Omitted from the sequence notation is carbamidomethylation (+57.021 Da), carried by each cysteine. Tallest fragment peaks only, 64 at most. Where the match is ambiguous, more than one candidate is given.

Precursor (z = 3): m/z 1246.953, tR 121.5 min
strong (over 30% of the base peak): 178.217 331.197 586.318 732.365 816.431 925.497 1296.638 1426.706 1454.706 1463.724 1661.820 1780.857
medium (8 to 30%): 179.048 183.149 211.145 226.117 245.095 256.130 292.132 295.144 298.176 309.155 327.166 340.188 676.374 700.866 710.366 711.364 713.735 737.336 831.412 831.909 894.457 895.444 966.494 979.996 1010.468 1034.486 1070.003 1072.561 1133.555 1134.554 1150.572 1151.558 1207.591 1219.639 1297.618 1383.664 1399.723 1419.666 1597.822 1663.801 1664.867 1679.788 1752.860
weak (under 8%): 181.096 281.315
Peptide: SAPLYQRPGYYSAPQTPLSPTPM(+15.99)FFPLEPSAPSK
Certainty: 90%
Competing matches: none
Chemical formula: C174H256N40O50S | Calculated mass: 3737.8440 Da | Explained intensity: 75% | Cleavages seen: 15 of 33 | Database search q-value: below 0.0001 | Protein: Bestrophin-1 (BEST1, O76090) | Protein positions: 455-488 | Organism: Homo sapiens | Residues whose order the peaks leave open: S1-P3, L4-R7, P8-Y10, P14-Q15, P17-S19, P20-T21, P22-M23, P26-E28, P29-A31, P32-K34
Fragment ions: int(PL-CO) (183.149), int(PL) (211.145), int(PQ) (226.117), int(PM(+15.99)) (245.095), b3 (256.130), int(FF) (295.144), int(PLS) (298.176), int(PQT-H2O) (309.155), int(PQT) (327.166), y3 (331.197), int(PLE) (340.188), y6 (586.318), y13++ (732.365), b7 (816.431), y15++ (831.412), b15-NH3++ (831.909), y9 (925.497), y18++ (979.996), y10 (1072.561), b10 (1133.555), y21-NH3++ (1134.554), y11 (1219.639), b11 (1296.638), b12 (1383.664), y13-CH4SO (1399.723), a13 (1426.706), b13 (1454.706), y13 (1463.724), y15-CH4SO (1597.822), y15 (1661.820), b15 (1679.788), a16 (1752.860), b16 (1780.857)

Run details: Taxonomy: Homo sapiens. Recorded for this sample: material: retinal pigment epithelium, organelle-enriched fraction; clinical group: early AMD (Minnesota Grading System stage 2). The sample was digested using trypsin. MS instrument: Orbitrap Fusion Lumos.